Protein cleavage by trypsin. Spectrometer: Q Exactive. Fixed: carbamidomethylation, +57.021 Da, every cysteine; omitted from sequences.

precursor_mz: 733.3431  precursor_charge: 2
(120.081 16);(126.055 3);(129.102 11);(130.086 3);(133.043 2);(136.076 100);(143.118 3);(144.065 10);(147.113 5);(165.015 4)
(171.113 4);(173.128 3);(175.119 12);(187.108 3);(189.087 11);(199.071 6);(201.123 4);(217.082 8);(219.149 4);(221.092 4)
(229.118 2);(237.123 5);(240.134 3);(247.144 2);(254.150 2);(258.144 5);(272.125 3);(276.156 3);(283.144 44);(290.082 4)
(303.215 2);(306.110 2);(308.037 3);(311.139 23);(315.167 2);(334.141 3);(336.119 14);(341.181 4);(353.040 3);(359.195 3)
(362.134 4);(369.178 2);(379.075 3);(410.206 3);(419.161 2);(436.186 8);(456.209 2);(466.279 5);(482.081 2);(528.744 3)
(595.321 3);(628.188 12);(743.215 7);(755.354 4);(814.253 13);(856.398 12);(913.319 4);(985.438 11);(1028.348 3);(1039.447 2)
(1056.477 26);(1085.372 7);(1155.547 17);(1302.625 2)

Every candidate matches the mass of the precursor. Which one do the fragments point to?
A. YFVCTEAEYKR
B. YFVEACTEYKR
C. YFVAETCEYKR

Which one? C, YFVAETCEYKR.

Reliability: 0.99
Explained peaks: 136.08 is imm Y, 283.14 is a2, 1056.48 is y8, 311.14 is b2, 1155.55 is y9, 120.08 is imm F, 856.40 is y6, 175.12 is y1, 985.44 is y7, 466.28 is y3, 755.35 is y5, 219.15 is int. FV-CO, 171.11 is int. VA, 290.08 is int. CE, 410.21 is b3, 595.32 is y4, 528.74 is y8^2, 143.12 is int. VA-CO, 247.14 is int. FV, 1302.63 is y10, 1039.45 is y8-NH3, 369.18 is y5-H2O^2, 133.04 is imm C(cam), 303.22 is y2